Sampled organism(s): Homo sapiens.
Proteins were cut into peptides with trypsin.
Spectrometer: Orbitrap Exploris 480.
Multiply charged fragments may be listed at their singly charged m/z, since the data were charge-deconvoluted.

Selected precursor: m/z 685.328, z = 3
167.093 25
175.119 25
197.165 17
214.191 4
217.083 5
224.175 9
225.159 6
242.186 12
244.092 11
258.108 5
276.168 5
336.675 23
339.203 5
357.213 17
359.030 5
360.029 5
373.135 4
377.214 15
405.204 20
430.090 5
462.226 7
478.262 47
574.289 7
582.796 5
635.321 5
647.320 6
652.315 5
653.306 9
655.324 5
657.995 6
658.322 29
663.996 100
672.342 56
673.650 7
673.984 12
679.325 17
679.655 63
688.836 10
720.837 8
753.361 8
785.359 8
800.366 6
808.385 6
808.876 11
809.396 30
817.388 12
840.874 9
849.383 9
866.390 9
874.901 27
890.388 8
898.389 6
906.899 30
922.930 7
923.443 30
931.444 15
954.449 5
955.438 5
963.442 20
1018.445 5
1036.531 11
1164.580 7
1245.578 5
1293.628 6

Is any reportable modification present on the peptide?
Yes - oxidation on M6 and carbamidomethylation on H12.

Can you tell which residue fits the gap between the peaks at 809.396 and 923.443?
The two peaks differ by 114.047; this matches asparagine (N), residue mass 114.043.

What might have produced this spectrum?
- KLDQEM(+15.99)EQLNHH(+57.02)TTTR: 0.90

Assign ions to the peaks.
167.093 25 ?
175.119 25 y1
197.165 17 ?
214.191 4 a2
217.083 5 ?
224.175 9 b2-H2O
225.159 6 b2-NH3
242.186 12 b2
244.092 11 DQ internal
258.108 5 QE internal
276.168 5 y2
336.675 23 y5++
339.203 5 b3-H2O
357.213 17 b3
359.030 5 ?
360.029 5 ?
373.135 4 DQE internal
377.214 15 y3
405.204 20 y6++
430.090 5 ?
462.226 7 y7++
478.262 47 y4
574.289 7 y9-NH3++
582.796 5 y9++
635.321 5 ?
647.320 6 y10++
652.315 5 ?
653.306 9 ?
655.324 5 ?
657.995 6 ?
658.322 29 ?
663.996 100 p-CH4SO+++
672.342 56 y5
673.650 7 ?
673.984 12 ?
679.325 17 p-H2O+++
679.655 63 p-NH3+++
688.836 10 y11-CH4SO++
720.837 8 y11++
753.361 8 y12-CH4SO++
785.359 8 y12++
800.366 6 ?
808.385 6 ?
808.876 11 ?
809.396 30 y6
817.388 12 y13-CH4SO++
840.874 9 y13-NH3++
849.383 9 y13++
866.390 9 ?
874.901 27 y14-CH4SO++
890.388 8 b7
898.389 6 y14-NH3++
906.899 30 y14++
922.930 7 ?
923.443 30 y7
931.444 15 y15-CH4SO++
954.449 5 b8-CH4SO
955.438 5 ?
963.442 20 y15++
1018.445 5 b8
1036.531 11 y8
1164.580 7 y9
1245.578 5 b10
1293.628 6 y10

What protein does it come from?
DNA repair protein RAD50 (RAD50, Q92878), residues 520 to 535.